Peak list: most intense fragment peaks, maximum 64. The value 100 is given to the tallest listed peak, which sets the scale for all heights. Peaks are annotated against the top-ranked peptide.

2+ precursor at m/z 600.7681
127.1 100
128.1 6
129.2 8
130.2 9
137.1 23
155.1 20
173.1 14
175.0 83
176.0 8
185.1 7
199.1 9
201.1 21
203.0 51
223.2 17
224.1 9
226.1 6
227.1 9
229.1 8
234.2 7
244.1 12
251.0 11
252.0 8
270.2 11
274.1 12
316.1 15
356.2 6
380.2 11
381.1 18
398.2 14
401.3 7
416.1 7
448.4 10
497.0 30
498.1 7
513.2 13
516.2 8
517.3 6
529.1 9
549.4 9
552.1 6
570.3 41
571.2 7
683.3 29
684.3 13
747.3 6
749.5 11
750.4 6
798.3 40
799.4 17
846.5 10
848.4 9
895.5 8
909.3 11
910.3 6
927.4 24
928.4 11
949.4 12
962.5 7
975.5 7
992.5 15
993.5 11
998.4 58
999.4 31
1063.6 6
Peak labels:
155.1: y1
270.2: y2
398.2: y3
513.2: y4
570.3: y5
683.3: y6
798.3: y7
927.4: y8
998.4: y9
203.0: b2
274.1: b3
137.1: y1-H2O
380.2: y3-H2O
381.1: y3-NH3
552.1: y5-H2O
185.1: b2-H2O
175.0: a2
571.2: y5 13C
684.3: y6 13C
799.4: y7 13C
928.4: y8 13C
999.4: y9 13C
Ranking:
1) AMAEDLGDQDK(+8.01): 99%
PTMs: a heavy SILAC label on K11
Elemental formula: C41[13C]6H77N11[15N]2O21S
Error: -0.3 ppm
Share of listed intensity explained: 52%
Protein match: RNA polymerase-associated protein RTF1 homolog (RTF1, Q92541)
Species: Homo sapiens
Precursor neutral mass: 1199.522 Da

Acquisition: The sample analysed here came from Homo sapiens. Spectrometer: Orbitrap Fusion. Expect fragment mass errors of up to 0.5 m/z.